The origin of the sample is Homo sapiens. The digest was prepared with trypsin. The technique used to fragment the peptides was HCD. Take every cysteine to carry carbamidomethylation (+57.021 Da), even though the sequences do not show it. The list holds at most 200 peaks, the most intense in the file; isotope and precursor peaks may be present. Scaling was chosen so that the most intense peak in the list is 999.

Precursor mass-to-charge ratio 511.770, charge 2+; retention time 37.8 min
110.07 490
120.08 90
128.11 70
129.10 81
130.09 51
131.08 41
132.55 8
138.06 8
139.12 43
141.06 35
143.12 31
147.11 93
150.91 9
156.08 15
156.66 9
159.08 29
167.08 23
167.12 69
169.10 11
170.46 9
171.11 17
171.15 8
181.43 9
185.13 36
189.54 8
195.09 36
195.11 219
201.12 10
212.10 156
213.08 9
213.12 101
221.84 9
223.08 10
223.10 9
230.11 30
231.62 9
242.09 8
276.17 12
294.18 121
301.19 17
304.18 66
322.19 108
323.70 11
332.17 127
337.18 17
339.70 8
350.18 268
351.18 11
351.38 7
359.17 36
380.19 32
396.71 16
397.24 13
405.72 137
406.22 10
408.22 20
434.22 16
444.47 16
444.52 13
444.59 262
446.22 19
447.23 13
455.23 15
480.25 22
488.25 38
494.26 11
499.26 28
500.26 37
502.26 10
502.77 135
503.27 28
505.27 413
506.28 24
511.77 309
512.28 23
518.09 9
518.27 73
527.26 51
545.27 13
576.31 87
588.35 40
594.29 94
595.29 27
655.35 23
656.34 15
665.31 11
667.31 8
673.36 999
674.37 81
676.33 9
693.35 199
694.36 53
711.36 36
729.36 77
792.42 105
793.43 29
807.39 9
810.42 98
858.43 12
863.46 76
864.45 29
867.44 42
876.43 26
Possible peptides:
1. [Acetyl]-IGHPAPNFK (0.99)
Modified residues: acetylation on the N-terminus
Theoretical neutral mass: 1021.5345 Da
Matched intensity: 74%
Bond coverage: 8 of 8
Taxon: Homo sapiens
Precursor neutral mass: 1021.525 Da
Peak assignments: 110.07 is immonium H, 120.08 is immonium F, 128.11 is a1, 129.10 is y1-18, 130.09 is y1-17, 147.11 is y1, 169.10 is int(PA), 185.13 is a2, 195.09 is int(GH), 195.11 is b2-18, 212.10 is int(PN), 213.12 is b2, 276.17 is y2-18, 294.18 is y2, 322.19 is a3, 332.17 is b3-18, 337.18 is y6^2+, 350.18 is b3, 351.18 is b3 M+1, 359.17 is int(PNF), 380.19 is int(PAPN), 405.72 is y7^2+, 406.22 is y7^2+ M+1, 408.22 is y3, 434.22 is y8^2+, 488.25 is y4-17, 500.26 is b5-18, 502.77 is prec-18^2+, 503.27 is prec-18^2+ M+1, 505.27 is y4, 506.28 is y4 M+1, 511.77 is prec^2+, 512.28 is prec^2+ M+1, 518.27 is b5, 527.26 is int(PAPNF), 576.31 is y5, 656.34 is y6-17, 673.36 is y6, 674.37 is y6 M+1, 711.36 is b7-18, 729.36 is b7, 810.42 is y7, 858.43 is b8-18, 867.44 is y8, 876.43 is b8